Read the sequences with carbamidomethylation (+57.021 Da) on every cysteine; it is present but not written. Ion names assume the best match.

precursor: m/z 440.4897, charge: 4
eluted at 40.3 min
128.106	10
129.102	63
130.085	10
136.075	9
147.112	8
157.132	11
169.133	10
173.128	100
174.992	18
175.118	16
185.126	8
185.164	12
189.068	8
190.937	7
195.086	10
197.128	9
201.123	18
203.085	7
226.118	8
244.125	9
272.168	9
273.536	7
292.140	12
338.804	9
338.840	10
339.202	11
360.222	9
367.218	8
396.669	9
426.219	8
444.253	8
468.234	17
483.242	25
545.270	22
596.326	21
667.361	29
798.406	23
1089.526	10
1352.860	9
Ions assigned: y1 = 175.118 | y3 = 426.219 | y4 = 483.242 | y5 = 596.326 | y6 = 667.361 | y7 = 798.406 | y8^2 = 468.234 | y10 = 1089.526 | y10^2 = 545.270 | b2 = 201.123 | a2 = 173.128 | internal AI-28 = 157.132 | internal AI = 185.126 | internal GH = 195.086 | internal MA = 203.085 | internal PGH = 292.140
Ranking: {"TVLDKLPGHMAIGHNR": "99%"}
Molecular formula: C76H127N25O21S; Calculated monoisotopic mass: 1757.9359 Da; Bond coverage: 9 of 15; Protein: Amidophosphoribosyltransferase (purF, A0A0K2GAX0); Position in protein: 73-88; Organism: Nitrospira moscoviensis; Observed mass: 1757.930 Da; Residues the ladder does not order: T1-V2, L3-L6, P7-G8, H14-N15

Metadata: Species of origin: Nitrospira moscoviensis. Recorded for this sample: run type: fraction series; strain: M-1; genome: NZ_CP011801.1; material: cells; medium: NOB mineral salts medium with nitrite; setting: membrane bioreactor, steady state; extract: soluble protein fraction, high pH reversed-phase fractionated; fraction: high pH fraction 6. Peptides were generated by digestion with trypsin. The data come from Q Exactive.